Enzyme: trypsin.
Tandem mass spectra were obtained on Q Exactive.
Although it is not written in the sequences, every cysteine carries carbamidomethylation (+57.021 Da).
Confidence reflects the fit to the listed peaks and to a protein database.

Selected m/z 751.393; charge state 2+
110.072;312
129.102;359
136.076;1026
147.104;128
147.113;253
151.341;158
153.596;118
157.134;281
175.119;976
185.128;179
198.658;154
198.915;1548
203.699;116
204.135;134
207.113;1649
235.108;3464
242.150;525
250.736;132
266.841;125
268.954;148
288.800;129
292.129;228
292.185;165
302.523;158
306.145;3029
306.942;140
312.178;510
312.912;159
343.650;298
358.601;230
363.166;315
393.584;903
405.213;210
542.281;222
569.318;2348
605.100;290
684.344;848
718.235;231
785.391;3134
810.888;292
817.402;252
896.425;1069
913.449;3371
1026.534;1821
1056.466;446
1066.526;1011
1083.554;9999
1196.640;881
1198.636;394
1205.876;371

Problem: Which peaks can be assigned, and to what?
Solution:
y1 +R 175.119
y2 +H 312.178
y5 +SAV 569.318
y6 +D 684.344
y7 +T 785.391
y8 +Q 913.449
y9 +L 1026.534
y10 +G 1083.554
y10^2 542.281
y11 +I 1196.640
b2 +AY 235.108
b3 +A 306.145
y8-NH3 896.425
y10-NH3 1066.526
a2 207.113
AI-CO internal 157.134
AI internal 185.128
LQ internal 242.150
YAIG internal 405.213
H immonium 110.072
Y immonium 136.076

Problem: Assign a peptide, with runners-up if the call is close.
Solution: AYAIGLQTDSAVHR
Probability correct: 99%